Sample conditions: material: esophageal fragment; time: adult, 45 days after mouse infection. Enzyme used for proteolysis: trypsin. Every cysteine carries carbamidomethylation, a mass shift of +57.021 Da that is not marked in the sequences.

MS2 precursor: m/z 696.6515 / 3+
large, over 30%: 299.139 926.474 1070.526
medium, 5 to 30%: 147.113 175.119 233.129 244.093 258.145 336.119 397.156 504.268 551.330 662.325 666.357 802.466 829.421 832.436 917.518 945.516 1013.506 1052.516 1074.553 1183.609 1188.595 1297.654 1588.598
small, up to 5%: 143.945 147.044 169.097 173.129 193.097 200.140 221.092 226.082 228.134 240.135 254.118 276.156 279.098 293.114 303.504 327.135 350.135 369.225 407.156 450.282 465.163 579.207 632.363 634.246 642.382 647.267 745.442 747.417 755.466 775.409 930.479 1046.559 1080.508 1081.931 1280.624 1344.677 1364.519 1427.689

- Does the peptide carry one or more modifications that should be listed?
  No, none to report.

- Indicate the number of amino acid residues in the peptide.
  It contains 17 residues.

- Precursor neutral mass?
  2086.933 Da, obtained as 3 × (m/z − 1.00728).

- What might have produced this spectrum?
  YYDGYENIGSPYDTFKR
Certainty: very high

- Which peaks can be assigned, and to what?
  175.119: y1 | 193.097: internal GY-CO | 200.140: internal NI-CO | 221.092: internal GY | 226.082: internal EN-H2O | 228.134: internal NI | 240.135: internal IGS-H2O | 244.093: internal EN | 258.145: internal IGS | 279.098: internal YD | 293.114: internal YE | 299.139: a2 | 327.135: b2 | 336.119: internal YDG | 350.135: internal GYE | 407.156: internal YEN | 450.282: y3 | 465.163: internal DGYE | 551.330: y4 | 666.357: y5 | 829.421: y6 | 926.474: y7 | 1013.506: y8 | 1052.516: y9-H2O | 1070.526: y9 | 1183.609: y10 | 1280.624: y11-NH3 | 1297.654: y11

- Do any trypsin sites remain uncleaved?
  1 left uncut: after K16.